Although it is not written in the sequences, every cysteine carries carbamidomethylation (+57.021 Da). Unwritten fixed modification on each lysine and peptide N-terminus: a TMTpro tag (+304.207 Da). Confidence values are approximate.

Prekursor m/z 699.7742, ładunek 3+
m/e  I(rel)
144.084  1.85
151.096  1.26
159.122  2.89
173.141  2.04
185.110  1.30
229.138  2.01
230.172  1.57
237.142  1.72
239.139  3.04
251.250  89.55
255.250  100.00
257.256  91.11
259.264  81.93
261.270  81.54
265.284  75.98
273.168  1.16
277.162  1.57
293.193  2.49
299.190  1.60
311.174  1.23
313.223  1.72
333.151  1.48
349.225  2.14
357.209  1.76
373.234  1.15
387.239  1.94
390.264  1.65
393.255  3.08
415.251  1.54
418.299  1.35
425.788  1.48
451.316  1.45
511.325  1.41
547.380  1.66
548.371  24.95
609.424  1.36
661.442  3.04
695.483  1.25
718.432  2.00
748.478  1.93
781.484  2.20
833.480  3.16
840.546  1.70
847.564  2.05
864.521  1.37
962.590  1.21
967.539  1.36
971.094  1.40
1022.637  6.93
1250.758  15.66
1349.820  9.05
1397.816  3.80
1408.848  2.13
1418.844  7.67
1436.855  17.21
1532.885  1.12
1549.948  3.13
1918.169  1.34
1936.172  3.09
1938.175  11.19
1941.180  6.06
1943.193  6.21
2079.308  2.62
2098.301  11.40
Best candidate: IKGDLDVSIPK
How sure: 90%
Modifications: only the fixed ones
Molecular formula: C77[13C]21H168N16[15N]6O26
Matched intensity: 13%
Backbone bonds with an ion: 8 of 10
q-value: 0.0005
Precursor neutral mass: 2096.301 Da
Order taken from the database: K2-D4
Annotation: 418.299 [b(1)]; 451.316 [y(1)]; 548.371 [y(2)]; 748.478 [y(4)]; 847.564 [y(5)]; 962.590 [y(6)]; 1022.637 [b(4)]; 1250.758 [b(6)]; 1349.820 [b(7)]; 1418.844 [b(8)-H2O]; 1436.855 [b(8)]; 1549.948 [b(9)]

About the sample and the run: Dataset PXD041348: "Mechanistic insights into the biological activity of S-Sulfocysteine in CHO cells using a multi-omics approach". The sample was obtained from Cricetulus griseus. The sample: run type: fraction series; strain: CHO-K1 GS; material: cells; extract: tryptic peptides, high pH reversed-phase fraction; fraction: fraction 3. The protease here was trypsin. Mass spectrometer used: timsTOF Pro.